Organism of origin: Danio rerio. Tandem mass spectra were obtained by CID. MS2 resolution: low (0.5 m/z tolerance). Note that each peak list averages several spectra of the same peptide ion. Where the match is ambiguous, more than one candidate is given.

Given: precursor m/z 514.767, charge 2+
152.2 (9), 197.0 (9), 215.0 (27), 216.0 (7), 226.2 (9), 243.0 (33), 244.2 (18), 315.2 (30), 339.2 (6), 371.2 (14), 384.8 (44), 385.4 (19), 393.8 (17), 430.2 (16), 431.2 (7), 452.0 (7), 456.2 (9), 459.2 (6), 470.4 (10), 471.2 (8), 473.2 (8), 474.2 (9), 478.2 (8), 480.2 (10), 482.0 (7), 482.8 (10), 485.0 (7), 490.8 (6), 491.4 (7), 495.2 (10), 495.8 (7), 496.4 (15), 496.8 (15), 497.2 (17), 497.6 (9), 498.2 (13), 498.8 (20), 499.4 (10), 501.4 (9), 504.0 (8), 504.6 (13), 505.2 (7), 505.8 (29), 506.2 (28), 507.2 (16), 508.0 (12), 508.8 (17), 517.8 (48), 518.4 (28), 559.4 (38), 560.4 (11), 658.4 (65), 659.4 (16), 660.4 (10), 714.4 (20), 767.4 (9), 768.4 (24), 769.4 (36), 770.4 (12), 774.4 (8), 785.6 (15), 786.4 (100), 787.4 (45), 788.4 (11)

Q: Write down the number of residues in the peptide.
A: Number of residues: 9.

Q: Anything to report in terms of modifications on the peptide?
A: No, nothing to report.

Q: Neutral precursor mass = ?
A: Result 1027.519 Da; calc: (m/z − 1.00728) × 2.

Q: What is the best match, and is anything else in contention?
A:
* LEQVEDAPK | 99%

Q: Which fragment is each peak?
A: y7 786.4 | y6 658.4 | y7 isotope 787.4 | y5 559.4 | y7-NH3 769.4 | b2 243.0 | y3 315.2 | precursor-H2O 2+ 505.8 | b7-NH3 or y7-H2O 768.4 | b6 714.4 | y2 244.2 | y7 2+ 393.8 | y6 isotope 659.4 | y4 430.2 | b3 371.2 | y7-NH3 isotope 770.4 | y5 isotope 560.4 | b4 470.4 | b7-H2O 767.4 | y2-H2O 226.2

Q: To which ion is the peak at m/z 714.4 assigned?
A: The annotation at m/z 714.4 is b6, which stands for the first 6 residues (LEQVED), charge 1+.

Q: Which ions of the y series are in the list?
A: y2, y3, y4, y5, y6 and y7.